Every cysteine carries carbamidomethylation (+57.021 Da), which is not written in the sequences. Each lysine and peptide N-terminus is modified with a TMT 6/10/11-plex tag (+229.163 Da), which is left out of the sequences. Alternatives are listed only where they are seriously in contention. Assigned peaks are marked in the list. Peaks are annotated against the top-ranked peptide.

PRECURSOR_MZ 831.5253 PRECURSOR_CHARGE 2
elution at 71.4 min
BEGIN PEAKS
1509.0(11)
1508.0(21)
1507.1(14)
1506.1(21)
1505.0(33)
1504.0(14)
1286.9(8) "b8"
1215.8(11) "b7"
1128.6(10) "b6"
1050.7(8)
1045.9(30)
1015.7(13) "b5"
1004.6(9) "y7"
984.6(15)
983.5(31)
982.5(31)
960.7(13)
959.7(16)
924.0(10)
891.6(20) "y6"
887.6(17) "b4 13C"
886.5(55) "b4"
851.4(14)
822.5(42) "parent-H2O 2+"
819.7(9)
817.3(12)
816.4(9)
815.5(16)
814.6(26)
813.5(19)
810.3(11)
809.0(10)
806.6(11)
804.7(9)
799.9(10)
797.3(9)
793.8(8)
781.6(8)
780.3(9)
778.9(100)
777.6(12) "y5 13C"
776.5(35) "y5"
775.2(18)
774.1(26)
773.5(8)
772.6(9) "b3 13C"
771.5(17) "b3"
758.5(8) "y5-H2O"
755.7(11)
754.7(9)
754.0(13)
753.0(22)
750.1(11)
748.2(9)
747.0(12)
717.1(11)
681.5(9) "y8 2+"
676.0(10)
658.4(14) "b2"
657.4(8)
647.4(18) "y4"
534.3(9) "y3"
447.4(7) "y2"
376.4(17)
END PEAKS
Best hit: AKLDELSAK
Confidence in the match: 99%
PTMs: only the fixed ones | Chemical formula: C66[13C]12H135N14[15N]3O21 | Matched intensity: 30% | Backbone bonds with an ion: 8 of 8 | Source protein: Structural maintenance of chromosomes protein 3 (SMC3, Q9UQE7) | Order not shown by the fragments: none

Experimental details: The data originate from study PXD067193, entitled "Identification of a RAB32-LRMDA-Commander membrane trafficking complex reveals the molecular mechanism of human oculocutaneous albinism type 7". The sample material stems from Homo sapiens. Experimental condition: material: GFP-trap pulldown from cultured cells; treatment: GFP-trap pull-down; method: TMT 10plex, high-pH fractionated, SPS-MS3, Proteome Discoverer result file. Proteolysis: trypsin. Ions fragmented via CID. The fragment scans are low resolution (about ±0.5 m/z).